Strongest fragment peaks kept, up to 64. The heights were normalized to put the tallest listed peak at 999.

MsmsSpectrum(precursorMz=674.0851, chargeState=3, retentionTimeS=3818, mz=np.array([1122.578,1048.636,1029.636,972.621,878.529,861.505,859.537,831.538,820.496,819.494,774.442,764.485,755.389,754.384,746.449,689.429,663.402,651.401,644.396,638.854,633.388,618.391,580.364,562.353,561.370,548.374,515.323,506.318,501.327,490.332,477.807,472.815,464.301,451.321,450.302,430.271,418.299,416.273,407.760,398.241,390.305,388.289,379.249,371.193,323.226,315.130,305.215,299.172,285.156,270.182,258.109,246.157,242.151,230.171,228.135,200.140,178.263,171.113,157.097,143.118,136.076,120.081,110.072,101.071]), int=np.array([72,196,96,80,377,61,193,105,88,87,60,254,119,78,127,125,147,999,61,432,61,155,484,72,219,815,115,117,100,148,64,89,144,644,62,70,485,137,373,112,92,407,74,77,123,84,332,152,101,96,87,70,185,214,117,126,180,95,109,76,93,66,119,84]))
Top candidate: AGK[+304.2071]QGLLGINIAEK[+304.2071]
Confidence: 99%
Also possible: nothing close
Mods: a TMTpro tag on K3 and a TMTpro tag on K14 | Matched intensity: 47% | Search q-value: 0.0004
Peak assignments: {"451.321": "y_1", "580.364": "y_2", "651.401": "y_3", "764.485": "y_4", "878.529": "y_5", "1048.636": "y_7", "561.370": "b_3", "689.429": "b_4", "746.449": "b_5", "859.537": "b_6", "430.271": "b_6++", "972.621": "b_7", "1029.636": "b_8", "515.323": "b_8++", "562.353": "y_2-H2O", "633.388": "y_3-H2O", "861.505": "y_5-NH3", "477.807": "b_7-H2O++", "506.318": "b_8-H2O++", "101.071": "a_2", "831.538": "a_6", "285.156": "int GIN", "299.172": "int QGL", "398.241": "int LGIN", "618.391": "int GK[+304.2071]Q", "305.215": "cleaved tag"}

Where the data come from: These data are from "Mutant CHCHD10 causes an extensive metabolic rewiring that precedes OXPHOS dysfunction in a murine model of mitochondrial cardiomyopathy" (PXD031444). This sample is of Mus musculus origin. Conditions of this sample: material: heart. Digestion: trypsin. MS2 spectra: HCD, acquired on Orbitrap Fusion Lumos.